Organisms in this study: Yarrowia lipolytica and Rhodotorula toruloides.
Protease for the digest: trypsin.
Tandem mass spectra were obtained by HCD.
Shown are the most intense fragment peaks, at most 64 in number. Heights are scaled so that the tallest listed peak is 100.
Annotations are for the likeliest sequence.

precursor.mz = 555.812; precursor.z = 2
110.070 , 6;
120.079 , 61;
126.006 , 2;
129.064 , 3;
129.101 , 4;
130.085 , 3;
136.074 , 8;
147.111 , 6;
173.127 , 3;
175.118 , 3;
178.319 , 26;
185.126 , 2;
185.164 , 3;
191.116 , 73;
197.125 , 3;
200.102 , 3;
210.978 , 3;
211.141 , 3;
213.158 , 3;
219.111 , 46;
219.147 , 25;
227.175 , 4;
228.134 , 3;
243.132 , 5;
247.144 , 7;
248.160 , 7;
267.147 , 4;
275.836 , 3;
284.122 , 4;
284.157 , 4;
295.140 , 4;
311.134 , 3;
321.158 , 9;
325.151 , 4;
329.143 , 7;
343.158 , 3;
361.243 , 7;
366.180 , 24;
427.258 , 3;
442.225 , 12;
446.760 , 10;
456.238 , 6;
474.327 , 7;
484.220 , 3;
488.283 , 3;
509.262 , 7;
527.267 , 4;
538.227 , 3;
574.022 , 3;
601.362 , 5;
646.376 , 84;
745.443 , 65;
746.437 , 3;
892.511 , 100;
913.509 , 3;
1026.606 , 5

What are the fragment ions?
120.079 → F immonium
129.101 → y1-18
130.085 → y1-17
147.111 → y1
191.116 → a2
219.111 → b2
219.147 → internal FV-28
227.175 → internal IL
247.144 → internal FV
248.160 → y2
361.243 → y3
366.180 → b3
446.760 → y8(2+)
474.327 → y4
646.376 → y6
745.443 → y7
892.511 → y8

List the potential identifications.
AFFVGDILTK (very high)

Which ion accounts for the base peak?
The peak at m/z 892.511 is the ion y8, which here means the last 8 residues (FVGDILTK), charge 1+.